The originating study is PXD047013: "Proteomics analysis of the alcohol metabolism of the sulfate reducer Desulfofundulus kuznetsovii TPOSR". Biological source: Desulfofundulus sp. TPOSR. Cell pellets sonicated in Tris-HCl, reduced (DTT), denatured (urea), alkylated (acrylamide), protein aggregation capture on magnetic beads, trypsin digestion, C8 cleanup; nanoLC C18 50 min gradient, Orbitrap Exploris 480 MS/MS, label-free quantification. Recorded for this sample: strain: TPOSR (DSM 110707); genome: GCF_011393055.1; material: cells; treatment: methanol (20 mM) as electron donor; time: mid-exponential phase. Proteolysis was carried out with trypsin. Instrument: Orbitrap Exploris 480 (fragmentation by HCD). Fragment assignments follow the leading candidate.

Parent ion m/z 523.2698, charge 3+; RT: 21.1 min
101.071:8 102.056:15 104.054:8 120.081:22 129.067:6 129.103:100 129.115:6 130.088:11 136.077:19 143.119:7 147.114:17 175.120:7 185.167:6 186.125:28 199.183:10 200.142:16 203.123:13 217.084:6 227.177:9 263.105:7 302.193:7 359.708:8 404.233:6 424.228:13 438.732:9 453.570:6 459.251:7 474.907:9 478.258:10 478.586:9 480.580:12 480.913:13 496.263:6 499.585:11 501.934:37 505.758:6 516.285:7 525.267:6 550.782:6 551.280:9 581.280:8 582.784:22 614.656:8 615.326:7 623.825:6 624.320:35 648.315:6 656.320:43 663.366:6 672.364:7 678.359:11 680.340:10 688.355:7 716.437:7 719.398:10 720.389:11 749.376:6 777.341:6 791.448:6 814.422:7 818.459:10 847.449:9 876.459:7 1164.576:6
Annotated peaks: 101.07 is a2, 102.06 is imm. E, 104.05 is imm. M, 120.08 is imm. F, 129.07 is b2, 129.10 is y1-H2O, 129.12 is imm. R, 130.09 is y1-NH3, 147.11 is y1, 404.23 is b4, 480.58 is y11³⁺, 480.91 is y11³⁺ 13C, 499.59 is y12³⁺, 501.93 is parent-CH4SO³⁺, 525.27 is y8²⁺, 550.78 is y9-CH4SO²⁺, 581.28 is b10²⁺, 582.78 is y9²⁺, 624.32 is y10-CH4SO²⁺, 656.32 is y10²⁺, 678.36 is y5, 777.34 is b7, 791.45 is y6, 1164.58 is y9
Peptide matches:
- AGKFDEELDRLM(+15.99)K (near certain, 99%)
Modifications: oxidation on M12; Elemental formula: C67H110N18O23S; Calculated monoisotopic mass: 1566.7712 Da; Share of listed intensity explained: 54%; Protein: 2Fe-2S iron-sulfur cluster binding domain-containing protein (SAMN02745219_03088, A0A1M6L940); Residues: 198-210; Precursor neutral mass: 1566.788 Da